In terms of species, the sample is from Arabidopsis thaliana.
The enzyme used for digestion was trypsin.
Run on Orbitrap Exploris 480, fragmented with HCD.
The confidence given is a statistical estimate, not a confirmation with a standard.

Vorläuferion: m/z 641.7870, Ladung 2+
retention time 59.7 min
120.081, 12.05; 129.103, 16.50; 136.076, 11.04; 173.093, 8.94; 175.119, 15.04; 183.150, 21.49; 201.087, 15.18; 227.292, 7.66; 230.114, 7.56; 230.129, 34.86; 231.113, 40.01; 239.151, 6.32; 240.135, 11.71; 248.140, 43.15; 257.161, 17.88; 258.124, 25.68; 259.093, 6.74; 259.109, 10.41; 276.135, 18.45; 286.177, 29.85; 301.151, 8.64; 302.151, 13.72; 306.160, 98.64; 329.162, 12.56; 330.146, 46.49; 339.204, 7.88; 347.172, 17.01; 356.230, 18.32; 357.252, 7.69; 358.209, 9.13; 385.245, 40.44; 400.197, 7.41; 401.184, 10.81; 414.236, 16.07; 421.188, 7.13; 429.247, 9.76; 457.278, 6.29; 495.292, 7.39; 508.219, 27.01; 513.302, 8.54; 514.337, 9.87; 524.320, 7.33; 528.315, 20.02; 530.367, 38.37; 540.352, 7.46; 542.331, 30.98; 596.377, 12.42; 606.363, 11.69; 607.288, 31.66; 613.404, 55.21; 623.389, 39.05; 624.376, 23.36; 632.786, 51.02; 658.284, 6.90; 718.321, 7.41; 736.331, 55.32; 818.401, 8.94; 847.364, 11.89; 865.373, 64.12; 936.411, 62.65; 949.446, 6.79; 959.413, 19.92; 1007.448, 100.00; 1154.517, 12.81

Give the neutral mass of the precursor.
Take the m/z, subtract 1.00728, multiply what remains by 2, and you get 1281.559 Da.

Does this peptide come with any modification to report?
None to report.

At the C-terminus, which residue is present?
Arginine, written R.

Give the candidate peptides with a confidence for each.
  QFAAEEVSDMR - 99%

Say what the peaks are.
1007.448: y9
306.160: y2
865.373: y7
936.411: y8
736.331: y6
632.786: p-H2O^2
330.146: b3-NH3
248.140: a2
607.288: y5
508.219: y4
258.124: b2-H2O
959.413: b9-H2O
276.135: b2
347.172: b3
201.087: internal AE
175.119: y1
1154.517: y10
329.162: b3-H2O
120.081: immonium F
847.364: y7-H2O
401.184: b4-NH3
259.109: b2-NH3
173.093: internal AE-CO
400.197: b4-H2O
718.321: y6-H2O
421.188: y3
658.284: b6-H2O
259.093: internal EE

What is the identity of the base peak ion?
The ion y9 gives the peak at m/z 1007.448; it corresponds to the last 9 residues (AAEEVSDMR), charge 1+.